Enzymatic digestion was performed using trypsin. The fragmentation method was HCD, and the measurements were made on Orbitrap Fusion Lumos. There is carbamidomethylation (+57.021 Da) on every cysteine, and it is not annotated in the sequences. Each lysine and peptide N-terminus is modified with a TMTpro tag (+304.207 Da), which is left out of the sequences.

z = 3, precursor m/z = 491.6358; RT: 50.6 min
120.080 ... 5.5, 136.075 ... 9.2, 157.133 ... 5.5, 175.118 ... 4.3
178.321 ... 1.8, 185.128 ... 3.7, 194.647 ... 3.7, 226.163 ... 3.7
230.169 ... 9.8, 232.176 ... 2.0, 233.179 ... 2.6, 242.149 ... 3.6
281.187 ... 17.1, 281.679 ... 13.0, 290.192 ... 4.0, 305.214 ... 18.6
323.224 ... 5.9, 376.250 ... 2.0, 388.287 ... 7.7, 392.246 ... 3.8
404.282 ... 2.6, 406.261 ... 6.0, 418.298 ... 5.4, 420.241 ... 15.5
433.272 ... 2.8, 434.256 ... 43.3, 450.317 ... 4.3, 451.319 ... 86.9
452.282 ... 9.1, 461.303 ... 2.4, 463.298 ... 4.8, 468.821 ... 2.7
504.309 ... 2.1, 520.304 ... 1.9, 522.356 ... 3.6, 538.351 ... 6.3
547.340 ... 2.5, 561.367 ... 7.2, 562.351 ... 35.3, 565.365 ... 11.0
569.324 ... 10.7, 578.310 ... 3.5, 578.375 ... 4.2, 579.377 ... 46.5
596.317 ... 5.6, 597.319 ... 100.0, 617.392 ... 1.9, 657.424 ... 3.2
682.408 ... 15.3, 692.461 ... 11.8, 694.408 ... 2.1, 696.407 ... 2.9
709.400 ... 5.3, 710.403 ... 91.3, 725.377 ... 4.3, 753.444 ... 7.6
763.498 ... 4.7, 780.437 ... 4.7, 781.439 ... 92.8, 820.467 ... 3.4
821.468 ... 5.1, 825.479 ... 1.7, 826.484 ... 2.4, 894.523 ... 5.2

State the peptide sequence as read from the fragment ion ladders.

The precursor is at m/z 491.6358, its charge is 3+, and its neutral mass is 1471.886 Da.

y ions read from the C-terminal end; the starting point is water plus a proton (19.018):
y1 451.319: +432.301 = K(+304.21)
y2 579.377: +128.058 = Q
y3 692.461: +113.084 = L/I
y4 763.498: +71.037 = A
Final y -> MH+: 709.39 = residues not identified by this step

The b-ion series, read from the N-terminus, with a start of 1.007 (one proton):
b1 434.256: +433.249 = E with the terminal +304.21
b2 597.319: +163.063 = Y
b3 710.403: +113.084 = L/I
b4 781.439: +71.036 = A
b5 894.523: +113.084 = L/I
End of the b ladder to MH+ - H2O: 560.36 = a gap, perhaps K(+304.21) + Q

Matched to EYLALQK, 1471.890 Da calc. Caveat: nothing in these steps tells L from I.

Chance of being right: 0.95
Marked peaks:
136.075 → imm Y
157.133 → int. LA-CO
185.128 → int. LA
226.163 → y1++
242.149 → int. LQ
281.679 → y2-NH3++
290.192 → y2++
305.214 → cleaved tag
406.261 → a1
434.256 → b1
451.319 → y1
561.367 → y2-H2O
562.351 → y2-NH3
569.324 → a2
579.377 → y2
597.319 → b2
682.408 → a3
692.461 → y3
710.403 → b3
753.444 → a4
763.498 → y4
781.439 → b4
894.523 → b5